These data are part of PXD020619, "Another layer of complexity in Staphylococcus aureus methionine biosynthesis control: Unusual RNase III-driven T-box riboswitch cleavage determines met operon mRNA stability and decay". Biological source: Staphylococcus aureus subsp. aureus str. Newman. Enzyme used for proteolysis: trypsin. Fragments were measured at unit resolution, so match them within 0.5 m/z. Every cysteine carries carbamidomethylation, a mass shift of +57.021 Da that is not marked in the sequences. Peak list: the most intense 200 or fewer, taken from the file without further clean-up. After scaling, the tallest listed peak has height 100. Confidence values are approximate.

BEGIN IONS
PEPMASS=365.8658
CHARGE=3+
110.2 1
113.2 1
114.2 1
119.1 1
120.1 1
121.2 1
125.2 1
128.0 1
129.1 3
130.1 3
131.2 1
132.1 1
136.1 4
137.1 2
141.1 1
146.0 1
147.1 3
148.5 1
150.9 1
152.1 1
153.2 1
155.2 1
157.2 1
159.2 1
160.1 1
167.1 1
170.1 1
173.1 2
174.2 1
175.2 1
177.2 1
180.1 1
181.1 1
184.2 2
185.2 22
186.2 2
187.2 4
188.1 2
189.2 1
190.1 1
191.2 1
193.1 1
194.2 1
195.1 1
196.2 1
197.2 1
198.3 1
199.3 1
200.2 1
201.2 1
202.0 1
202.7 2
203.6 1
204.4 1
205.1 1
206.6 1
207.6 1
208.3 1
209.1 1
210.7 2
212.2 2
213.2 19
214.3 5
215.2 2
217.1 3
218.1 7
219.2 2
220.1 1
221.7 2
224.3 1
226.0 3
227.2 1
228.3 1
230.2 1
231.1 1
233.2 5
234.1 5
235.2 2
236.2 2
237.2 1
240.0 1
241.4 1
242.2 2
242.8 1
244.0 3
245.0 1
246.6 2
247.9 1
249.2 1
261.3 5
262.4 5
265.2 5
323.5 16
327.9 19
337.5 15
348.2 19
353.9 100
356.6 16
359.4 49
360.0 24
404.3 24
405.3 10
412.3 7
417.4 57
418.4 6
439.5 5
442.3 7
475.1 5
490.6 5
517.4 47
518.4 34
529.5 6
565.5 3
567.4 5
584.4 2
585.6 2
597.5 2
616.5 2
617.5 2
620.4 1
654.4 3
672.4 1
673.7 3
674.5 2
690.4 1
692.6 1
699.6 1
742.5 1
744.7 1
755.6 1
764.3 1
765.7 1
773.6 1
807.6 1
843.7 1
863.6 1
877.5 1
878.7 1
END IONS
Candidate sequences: {"KAIESYWAK": "95%"}
Modified residues: none
Molecular formula: C52H78N12O14
Taxon: Staphylococcus aureus
Identified fragments: 136.1 -> imm(Y) | 147.1 -> y1 | 218.1 -> y2 | 265.2 -> b5++ | 327.9 -> y5++ | 360.0 -> prec-H2O+++ | 404.3 -> y3 | 442.3 -> b4 | 529.5 -> b5 | 567.4 -> y4 | 654.4 -> y5